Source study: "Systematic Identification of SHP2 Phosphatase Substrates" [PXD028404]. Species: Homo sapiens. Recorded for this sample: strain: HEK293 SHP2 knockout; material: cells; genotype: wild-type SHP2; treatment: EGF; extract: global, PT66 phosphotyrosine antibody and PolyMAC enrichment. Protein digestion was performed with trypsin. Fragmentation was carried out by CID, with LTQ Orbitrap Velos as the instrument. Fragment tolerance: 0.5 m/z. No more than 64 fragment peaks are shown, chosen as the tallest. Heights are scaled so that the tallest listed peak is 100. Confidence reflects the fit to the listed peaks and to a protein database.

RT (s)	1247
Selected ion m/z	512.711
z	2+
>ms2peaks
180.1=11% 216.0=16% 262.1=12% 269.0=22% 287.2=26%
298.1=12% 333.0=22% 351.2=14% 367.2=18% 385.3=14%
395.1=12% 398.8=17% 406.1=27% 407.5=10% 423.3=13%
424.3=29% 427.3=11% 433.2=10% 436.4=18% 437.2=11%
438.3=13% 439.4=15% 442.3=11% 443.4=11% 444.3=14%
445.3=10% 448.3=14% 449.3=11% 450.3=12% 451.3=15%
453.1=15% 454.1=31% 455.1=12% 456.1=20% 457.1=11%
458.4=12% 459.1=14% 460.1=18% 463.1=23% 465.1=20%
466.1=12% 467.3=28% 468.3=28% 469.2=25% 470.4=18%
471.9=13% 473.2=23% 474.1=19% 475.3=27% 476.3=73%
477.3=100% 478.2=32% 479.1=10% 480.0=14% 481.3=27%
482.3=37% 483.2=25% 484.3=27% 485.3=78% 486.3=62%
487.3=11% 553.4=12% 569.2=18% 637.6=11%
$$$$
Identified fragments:
385.3 → y3
454.1 → b3
569.2 → b4
455.1 → b3 M+1
Proposed peptide: [Gln->pyro-Glu]-QVY[Phospho]DAHTK
Reliability: probable
Other candidates: n/a
Modifications: cyclisation to pyroglutamate on the N-terminus and phosphorylation on Y3
Molecular formula: C42H62N11O17P
Bond coverage: 3 of 7
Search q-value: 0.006
Source protein: Caveolin-1 (CAV1, Q03135)
Observed mass: 1023.407 Da